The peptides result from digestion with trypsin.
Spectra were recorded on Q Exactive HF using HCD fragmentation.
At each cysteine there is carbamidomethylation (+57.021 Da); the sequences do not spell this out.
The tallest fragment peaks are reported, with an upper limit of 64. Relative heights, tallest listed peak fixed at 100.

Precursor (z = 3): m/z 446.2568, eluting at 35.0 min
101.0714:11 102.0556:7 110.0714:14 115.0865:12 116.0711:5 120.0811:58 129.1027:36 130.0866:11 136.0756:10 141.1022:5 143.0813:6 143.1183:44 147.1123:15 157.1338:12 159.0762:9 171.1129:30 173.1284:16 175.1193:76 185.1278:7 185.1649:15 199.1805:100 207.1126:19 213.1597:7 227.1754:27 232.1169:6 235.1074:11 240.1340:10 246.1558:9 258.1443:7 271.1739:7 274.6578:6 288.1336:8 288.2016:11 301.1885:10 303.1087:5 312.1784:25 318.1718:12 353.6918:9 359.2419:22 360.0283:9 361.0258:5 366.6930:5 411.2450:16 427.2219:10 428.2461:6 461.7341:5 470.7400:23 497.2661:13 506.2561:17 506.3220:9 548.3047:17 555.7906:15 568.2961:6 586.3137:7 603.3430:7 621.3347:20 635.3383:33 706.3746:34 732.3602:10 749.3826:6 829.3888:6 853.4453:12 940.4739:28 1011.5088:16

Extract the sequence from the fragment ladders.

The neutral mass of the precursor (m/z 446.2568, 3+) is 1335.749 Da.

y ladder as read from the C-terminus, with water plus a proton (19.018) as the base:
y1 175.1193: +156.1015 = R
y2 312.1784: +137.0591 = H
y3 411.2450: +99.0666 = V
y4 548.3047: +137.0597 = H
y5 635.3383: +87.0336 = S
y6 706.3746: +71.0363 = A
y7 853.4453: +147.0707 = F
y8 940.4739: +87.0286 = S
y9 1011.5088: +71.0349 = A
Delta mass, final y ion to intact peptide (MH+): 325.25 = a gap of unknown composition

From these steps alone: {325.25}ASFASHVHR.

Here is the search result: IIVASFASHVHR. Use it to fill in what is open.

IIV accounts for the 325.25 gap (calc. 325.237).
Calculated mass 1335.741 Da; observed 1335.749 Da.

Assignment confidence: 0.99
Peaks accounted for: 110.0714 Imm-H; 120.0811 Imm-F; 143.1183 int. VA-28; 159.0762 int. AS; 171.1129 int. VA; 175.1193 y1; 185.1649 int. IV-28; 199.1805 a2; 207.1126 int. SF-28; 213.1597 int. IV; 227.1754 b2; 235.1074 int. SF; 240.1340 int. VAS-18; 258.1443 int. VAS; 274.6578 y4^2+; 312.1784 y2; 318.1718 y5^2+; 353.6918 y6^2+; 411.2450 y3; 427.2219 y7^2+; 461.7341 y8-18^2+; 470.7400 y8^2+; 506.2561 y9^2+; 548.3047 y4; 555.7906 y10^2+; 635.3383 y5; 706.3746 y6; 853.4453 y7; 940.4739 y8; 1011.5088 y9